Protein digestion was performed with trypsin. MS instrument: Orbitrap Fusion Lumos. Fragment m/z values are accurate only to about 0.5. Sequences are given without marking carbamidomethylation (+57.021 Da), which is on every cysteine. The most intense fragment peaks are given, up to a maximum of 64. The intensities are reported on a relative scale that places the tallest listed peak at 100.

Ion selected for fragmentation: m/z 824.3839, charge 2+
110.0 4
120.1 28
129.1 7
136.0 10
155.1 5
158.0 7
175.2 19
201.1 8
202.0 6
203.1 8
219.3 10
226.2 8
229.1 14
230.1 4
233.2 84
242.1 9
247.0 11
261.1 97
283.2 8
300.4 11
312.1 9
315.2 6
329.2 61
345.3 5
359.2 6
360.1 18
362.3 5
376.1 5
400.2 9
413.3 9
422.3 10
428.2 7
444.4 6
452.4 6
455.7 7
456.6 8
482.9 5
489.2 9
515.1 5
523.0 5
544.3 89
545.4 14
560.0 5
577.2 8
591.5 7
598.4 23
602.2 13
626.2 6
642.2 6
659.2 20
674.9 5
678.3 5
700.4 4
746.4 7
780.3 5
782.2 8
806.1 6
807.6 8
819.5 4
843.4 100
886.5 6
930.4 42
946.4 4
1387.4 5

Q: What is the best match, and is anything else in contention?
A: LFVENDSPSDGGTPGR
Certainty: 99%

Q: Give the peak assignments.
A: 175.2: y1; 329.2: y3; 544.3: y6; 659.2: y7; 746.4: y8; 843.4: y9; 422.3: y9++; 930.4: y10; 1387.4: y14; 261.1: b2; 360.1: b3; 489.2: b4; 158.0: y1-NH3; 312.1: y3-NH3; 642.2: y7-NH3; 700.4: b6-H2O; 233.2: a2; 413.3: y9-H2O++ or y4-NH3; 120.1: imm(F); 545.4: y6 iso1